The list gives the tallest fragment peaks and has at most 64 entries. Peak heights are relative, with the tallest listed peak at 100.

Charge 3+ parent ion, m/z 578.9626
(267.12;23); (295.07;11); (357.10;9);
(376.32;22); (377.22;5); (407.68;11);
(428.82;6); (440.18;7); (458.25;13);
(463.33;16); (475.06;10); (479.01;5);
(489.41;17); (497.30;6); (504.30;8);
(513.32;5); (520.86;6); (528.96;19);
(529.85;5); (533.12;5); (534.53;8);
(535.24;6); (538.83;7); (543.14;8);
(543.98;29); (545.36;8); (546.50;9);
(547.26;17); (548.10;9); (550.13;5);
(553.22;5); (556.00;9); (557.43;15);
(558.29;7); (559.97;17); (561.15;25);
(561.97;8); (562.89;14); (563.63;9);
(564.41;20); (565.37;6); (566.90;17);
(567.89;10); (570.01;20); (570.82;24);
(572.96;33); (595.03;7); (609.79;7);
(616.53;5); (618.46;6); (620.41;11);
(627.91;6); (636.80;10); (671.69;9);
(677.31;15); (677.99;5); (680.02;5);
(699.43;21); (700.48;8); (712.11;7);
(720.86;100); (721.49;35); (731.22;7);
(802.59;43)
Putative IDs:
1. MYSNVYYHITSK[+229.1629] | 99%
PTMs: a TMT 6/10/11-plex tag on K12 | Calculated monoisotopic mass: 1733.8650 Da | Error: +0.6 ppm | Share of listed intensity explained: 41% | Backbone bonds with an ion: 8 of 11 | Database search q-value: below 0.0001 | Protein: Chromosome alignment-maintaining phosphoprotein 1 (CHAMP1, Q96JM3) | Protein positions: 73-84 | Residues whose order the peaks leave open: S3-N4, Y7-I9
Marked peaks:
a2	267.12
b2	295.07
y1	376.32
y1 13C	377.22
y2	463.33
y6(2+)	489.41
y3	564.41
y3 13C	565.37
y7(2+)	570.82
precursor-H2O(3+)	572.96
y8(2+)	620.41
b10(2+)	636.80
y9(2+) or y4	677.31
y10(2+)	720.86
y11(2+)	802.59

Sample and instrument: This sample is of Homo sapiens origin. Conditions of this sample: strain: SH-SY5Y; material: cell lysate; extract: streptavidin enrichment of probe-labelled proteins. The digest was prepared with trypsin. Fragmentation was carried out by CID, with Orbitrap Fusion Lumos as the instrument. Fragment tolerance: 0.5 m/z.